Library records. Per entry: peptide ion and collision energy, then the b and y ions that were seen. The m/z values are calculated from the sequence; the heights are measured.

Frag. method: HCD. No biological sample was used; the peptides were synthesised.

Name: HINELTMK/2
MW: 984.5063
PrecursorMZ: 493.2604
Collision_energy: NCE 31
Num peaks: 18
147.113 999 y1
247.622 13 b4²⁺
251.150 969 b2
278.153 519 y2
304.164 7 b5²⁺
311.167 24 y5²⁺
354.687 92 b6²⁺
365.193 100 b3
379.201 333 y3
420.208 75 b7²⁺
492.285 146 y4
494.236 577 b4
607.320 316 b5
621.328 57 y5
708.367 410 b6
735.371 875 y6
839.408 87 b7
848.455 720 y7

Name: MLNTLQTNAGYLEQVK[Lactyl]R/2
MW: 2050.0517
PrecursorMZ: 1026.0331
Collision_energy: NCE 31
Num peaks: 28
175.119 815 y1
245.132 499 b2
359.175 395 b3
375.235 398 y2
460.222 717 b4
474.303 304 y3
568.309 24 y9²⁺
573.307 344 b5
602.362 422 y4
625.330 24 y10²⁺
731.405 656 y5
739.884 10 y12²⁺
796.426 6 y13²⁺
802.413 176 b7
844.489 491 y6
960.513 24 y16²⁺
987.493 83 b9
1007.552 264 y7
1044.514 31 b10
1064.573 999 y8
1135.611 750 y9
1207.578 20 b11
1249.654 803 y10
1350.701 910 y11
1478.760 896 y12
1591.844 220 y13
1692.891 20 y14
1806.934 67 y15

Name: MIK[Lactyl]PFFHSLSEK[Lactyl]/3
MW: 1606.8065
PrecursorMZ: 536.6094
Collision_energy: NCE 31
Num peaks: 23
110.071 401 y1²⁺
223.128 11 b3²⁺
245.132 393 b2
348.177 188 y2
386.695 100 y6²⁺
435.209 170 y3
445.248 259 b3
487.252 74 b7²⁺
533.764 78 y8²⁺
542.301 2 b4
548.293 178 y4
582.290 999 y9²⁺
587.310 20 b9²⁺
635.325 476 y5
682.348 763 y10²⁺
689.369 6 b5
738.890 45 y11²⁺
772.384 288 y6
836.438 22 b6
919.452 196 y7
1066.520 167 y8
1163.573 324 y9
1363.689 14 y10

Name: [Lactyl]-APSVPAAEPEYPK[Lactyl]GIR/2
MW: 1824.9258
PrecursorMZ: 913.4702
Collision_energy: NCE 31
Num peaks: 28
144.066 15 b1
175.119 116 y1
241.118 98 b2
288.203 6 y2
328.150 191 b3
345.224 34 y3
427.219 89 b4
524.271 13 b5
545.341 6 y4
616.320 1 y10²⁺
642.393 141 y5
651.838 1 y11²⁺
666.346 2 b7
700.364 98 y12²⁺
749.899 11 y13²⁺
805.457 126 y6
841.941 2 y15²⁺
892.441 2 b9
934.499 11 y7
1031.552 698 y8
1160.595 97 y9
1231.632 69 y10
1281.600 6 b12
1302.669 33 y11
1399.722 999 y12
1498.790 15 y13
1585.822 11 y14
1651.821 2 b15

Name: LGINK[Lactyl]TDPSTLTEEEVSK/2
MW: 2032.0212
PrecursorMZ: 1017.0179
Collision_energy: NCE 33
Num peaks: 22
147.113 122 y1
171.113 63 b2
234.145 190 y2
284.197 34 b3
333.213 70 y3
398.240 103 b4
462.256 84 y4
591.298 109 y5
598.356 127 b5
699.404 36 b6
720.341 102 y6
814.430 111 b7
821.389 197 y7
934.473 99 y8
1035.520 85 y9
1099.563 31 b10
1122.552 51 y10
1219.605 999 y11
1334.632 279 y12
1435.680 408 y13
1635.796 75 y14
1749.839 42 y15

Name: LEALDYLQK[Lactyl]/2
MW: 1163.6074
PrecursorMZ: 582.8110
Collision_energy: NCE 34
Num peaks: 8
243.134 54 b2
314.171 31 b3
427.255 73 b4
460.277 210 y3
542.282 121 b5
623.340 320 y4
705.345 28 b6
738.367 999 y5

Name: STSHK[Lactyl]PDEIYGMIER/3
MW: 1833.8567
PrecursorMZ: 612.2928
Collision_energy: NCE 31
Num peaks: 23
175.119 407 y1
189.087 758 b2
209.126 48 y3²⁺
303.157 28 y5²⁺
304.162 45 y2
307.151 47 b5²⁺
384.689 116 y6²⁺
413.178 143 b4
413.190 143 b7²⁺
417.246 75 y3
477.712 101 b8²⁺
548.286 141 y4
605.308 999 y5
644.296 6 b11²⁺
766.359 479 b13²⁺
768.371 840 y6
825.374 102 b7
874.420 40 y14²⁺
881.455 37 y7
954.416 402 b8
1010.498 32 y8
1067.500 140 b9
1222.577 4 y10

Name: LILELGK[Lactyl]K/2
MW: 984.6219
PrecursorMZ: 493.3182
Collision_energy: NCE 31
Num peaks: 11
147.113 121 y1
227.175 491 b2
340.259 30 b3
347.229 86 y2
380.234 45 y6²⁺
404.250 229 y3
517.334 364 y4
646.377 272 y5
759.461 999 y6
839.524 20 b7
872.545 73 y7

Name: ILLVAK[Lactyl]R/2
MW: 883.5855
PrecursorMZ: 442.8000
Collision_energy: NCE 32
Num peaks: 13
175.119 131 y1
227.175 450 b2
273.174 29 y4²⁺
329.716 27 y5²⁺
340.259 71 b3
375.235 32 y2
386.258 4 y6²⁺
439.328 3 b4
446.272 286 y3
545.341 423 y4
658.425 999 y5
710.481 1 b6
771.509 188 y6

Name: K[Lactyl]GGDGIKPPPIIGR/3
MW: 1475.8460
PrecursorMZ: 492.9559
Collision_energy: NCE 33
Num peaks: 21
175.119 228 y1
232.140 26 y2
258.145 94 b2
278.184 119 y5²⁺
315.166 224 b3
326.711 462 y6²⁺
345.224 77 y3
375.237 438 y7²⁺
413.227 83 b8²⁺
430.193 131 b4
439.285 40 y8²⁺
458.309 38 y4
487.215 110 b5
555.361 517 y5
600.299 53 b6
610.362 39 y12²⁺
638.872 136 y13²⁺
652.414 590 y6
728.394 16 b7
749.467 999 y7
877.562 57 y8

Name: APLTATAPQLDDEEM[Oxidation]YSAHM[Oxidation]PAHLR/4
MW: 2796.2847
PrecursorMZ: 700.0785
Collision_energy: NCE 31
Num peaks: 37
169.097 243 b2
175.119 732 y1
282.181 52 b3
288.203 151 y2
383.229 284 b4
400.198 55 y10³⁺
425.262 197 y3
439.227 121 y7²⁺
454.266 84 b5
492.224 47 y12³⁺
496.299 23 y4
518.261 139 y9²⁺
535.238 67 y13³⁺
555.314 761 b6
593.352 999 y5
599.793 163 y10²⁺
626.351 874 b7
649.617 42 y16³⁺
673.311 135 y11²⁺
723.404 105 b8
724.654 212 y18³⁺
737.832 147 y12²⁺
802.353 280 y13²⁺
851.462 350 b9
859.867 120 y14²⁺
877.446 123 y7
917.380 485 y15²⁺
948.483 165 y8
964.546 4 b10
973.922 248 y16²⁺
1035.515 119 y9
1037.952 42 y17²⁺
1079.573 31 b11
1172.520 10 y20²⁺
1198.579 49 y10
1323.643 4 b13
1363.631 8 y24²⁺

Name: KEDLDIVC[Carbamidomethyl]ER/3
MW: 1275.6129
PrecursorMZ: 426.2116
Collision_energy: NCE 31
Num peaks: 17
175.119 288 y1
187.090 112 b3²⁺
232.600 5 y3²⁺
258.145 127 b2
282.134 57 y4²⁺
301.145 22 b5²⁺
304.162 97 y2
338.676 13 y5²⁺
373.172 127 b3
396.189 18 y6²⁺
464.192 999 y3
486.256 120 b4
563.261 444 y4
601.283 445 b5
676.345 49 y5
714.367 362 b6
813.435 14 b7

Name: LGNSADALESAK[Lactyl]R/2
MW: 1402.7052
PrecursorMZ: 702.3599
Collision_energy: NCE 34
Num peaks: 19
171.113 104 b2
175.119 281 y1
285.156 461 b3
372.188 56 b4
375.235 76 y2
443.225 355 b5
446.272 108 y3
533.304 454 y4
558.252 35 b6
617.307 29 y11²⁺
629.289 27 b7
662.347 655 y5
775.431 594 y6
846.468 726 y7
961.495 999 y8
1032.532 548 y9
1119.564 426 y10
1233.607 77 y11
1290.628 178 y12

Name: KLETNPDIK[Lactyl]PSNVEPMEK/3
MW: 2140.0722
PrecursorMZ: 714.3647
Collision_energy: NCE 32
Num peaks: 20
147.113 999 y1
276.155 124 y2
342.190 32 b6²⁺
371.229 130 b3
467.221 11 y8²⁺
504.249 558 y4
515.747 624 y9²⁺
556.303 10 b9²⁺
615.805 119 y10²⁺
633.291 138 y5
732.360 86 y6
798.399 343 b7
835.409 13 y14²⁺
846.403 208 y7
911.483 430 b8
933.435 220 y8
950.454 18 y16²⁺
1030.487 936 y9
1111.599 346 b9
1230.604 32 y10